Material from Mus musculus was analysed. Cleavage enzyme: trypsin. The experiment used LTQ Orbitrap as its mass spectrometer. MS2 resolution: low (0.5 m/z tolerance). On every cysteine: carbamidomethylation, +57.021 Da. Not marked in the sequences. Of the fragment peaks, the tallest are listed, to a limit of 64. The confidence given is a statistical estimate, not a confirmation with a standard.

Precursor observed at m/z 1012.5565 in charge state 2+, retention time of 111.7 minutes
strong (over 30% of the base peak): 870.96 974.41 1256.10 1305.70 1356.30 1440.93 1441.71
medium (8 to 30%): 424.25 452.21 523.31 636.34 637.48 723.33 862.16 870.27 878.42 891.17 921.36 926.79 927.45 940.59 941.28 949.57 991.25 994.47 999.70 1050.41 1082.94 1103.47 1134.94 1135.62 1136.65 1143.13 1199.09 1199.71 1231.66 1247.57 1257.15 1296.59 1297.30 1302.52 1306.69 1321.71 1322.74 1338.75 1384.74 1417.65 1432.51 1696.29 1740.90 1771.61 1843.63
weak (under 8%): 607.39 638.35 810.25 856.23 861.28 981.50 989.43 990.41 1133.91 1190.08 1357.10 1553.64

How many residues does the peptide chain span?
The peptide is 17 residues long.

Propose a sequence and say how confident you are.
AVLPLLDAQEPCYLLFR[Label:13C(6)]
Match probability: 0.99

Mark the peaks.
424.25 y3-NH3; 607.39 b6; 870.96 y14++; 921.36 b9; 927.45 y15++; 974.41 y7; 1050.41 b10; 1103.47 y8; 1231.66 y9; 1302.52 y10; 1417.65 y11; 1740.90 y14; 1843.63 b16

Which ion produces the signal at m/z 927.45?
The annotation at m/z 927.45 is y15++, which stands for the last 15 residues (LPLLDAQEPCYLLFR), charge 2+.